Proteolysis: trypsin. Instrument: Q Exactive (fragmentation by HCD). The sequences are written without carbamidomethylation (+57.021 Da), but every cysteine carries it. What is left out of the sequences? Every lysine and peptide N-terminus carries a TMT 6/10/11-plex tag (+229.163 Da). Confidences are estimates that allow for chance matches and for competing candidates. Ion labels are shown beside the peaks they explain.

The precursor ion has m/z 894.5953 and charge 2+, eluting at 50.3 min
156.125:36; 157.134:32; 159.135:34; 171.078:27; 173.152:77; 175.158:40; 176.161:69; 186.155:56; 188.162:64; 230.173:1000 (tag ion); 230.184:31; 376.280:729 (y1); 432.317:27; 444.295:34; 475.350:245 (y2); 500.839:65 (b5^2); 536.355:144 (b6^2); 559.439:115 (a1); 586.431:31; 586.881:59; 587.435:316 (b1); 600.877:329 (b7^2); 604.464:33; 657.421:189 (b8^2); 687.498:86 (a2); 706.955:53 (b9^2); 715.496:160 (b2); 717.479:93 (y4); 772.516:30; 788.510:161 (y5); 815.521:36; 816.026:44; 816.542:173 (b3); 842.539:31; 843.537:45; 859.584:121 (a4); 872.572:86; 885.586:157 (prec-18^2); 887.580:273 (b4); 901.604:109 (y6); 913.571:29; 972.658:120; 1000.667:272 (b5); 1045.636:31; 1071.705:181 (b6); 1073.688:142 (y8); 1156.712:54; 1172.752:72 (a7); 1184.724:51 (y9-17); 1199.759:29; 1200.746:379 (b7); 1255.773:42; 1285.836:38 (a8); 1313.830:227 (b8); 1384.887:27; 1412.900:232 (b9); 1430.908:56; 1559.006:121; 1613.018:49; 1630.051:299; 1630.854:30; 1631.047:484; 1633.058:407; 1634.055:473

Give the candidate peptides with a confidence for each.
KQTALAELVK
ID confidence: 0.99

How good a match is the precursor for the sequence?
Theoretical m/z 894.5817; mass error +15.2 ppm.

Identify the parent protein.
Albumin (Alb, P07724, Mus musculus), residues 549 to 558.

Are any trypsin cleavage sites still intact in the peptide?
Number missed: 1, directly after K1.

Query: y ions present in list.
y1, y2, y4, y5, y6 and y8.